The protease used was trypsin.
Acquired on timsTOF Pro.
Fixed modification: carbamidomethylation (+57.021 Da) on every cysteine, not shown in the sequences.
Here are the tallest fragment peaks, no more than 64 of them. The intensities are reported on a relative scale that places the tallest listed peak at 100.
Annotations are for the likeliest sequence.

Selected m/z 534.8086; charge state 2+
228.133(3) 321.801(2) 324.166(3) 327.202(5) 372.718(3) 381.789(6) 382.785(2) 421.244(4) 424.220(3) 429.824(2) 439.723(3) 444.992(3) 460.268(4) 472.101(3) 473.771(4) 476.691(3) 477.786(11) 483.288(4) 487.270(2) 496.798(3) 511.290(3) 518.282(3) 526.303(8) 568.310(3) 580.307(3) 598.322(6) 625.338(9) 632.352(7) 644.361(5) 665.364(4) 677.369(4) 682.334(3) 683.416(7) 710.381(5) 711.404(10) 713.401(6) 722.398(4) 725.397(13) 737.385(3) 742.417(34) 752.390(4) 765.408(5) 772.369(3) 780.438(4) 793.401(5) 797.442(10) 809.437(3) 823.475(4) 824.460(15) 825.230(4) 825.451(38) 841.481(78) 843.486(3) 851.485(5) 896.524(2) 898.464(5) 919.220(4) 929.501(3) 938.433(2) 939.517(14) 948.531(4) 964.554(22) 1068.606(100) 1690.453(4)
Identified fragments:
precursor+: 1068.606
y7+: 841.481
b7+: 825.451
y6+: 742.417
y7-NH3+: 824.460
y6-NH3+: 725.397
y8++: 477.786
b6+: 711.404
y5-H2O+: 625.338
a6+: 683.416
b3+: 327.202
y7++: 421.244
y7-H2O+: 823.475
b2+: 228.133
First choice: NIVVRENPK, near certain
Mods: none; Molecular formula: C46H81N15O14; Calculated mass: 1067.6087 Da; Precursor mass error: -5.7 ppm; Share of listed intensity explained: 60%; Bonds covered: 5 of 8; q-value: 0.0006; Measured neutral mass: 1067.603 Da; Order taken from the database: V4-E6, P8-K9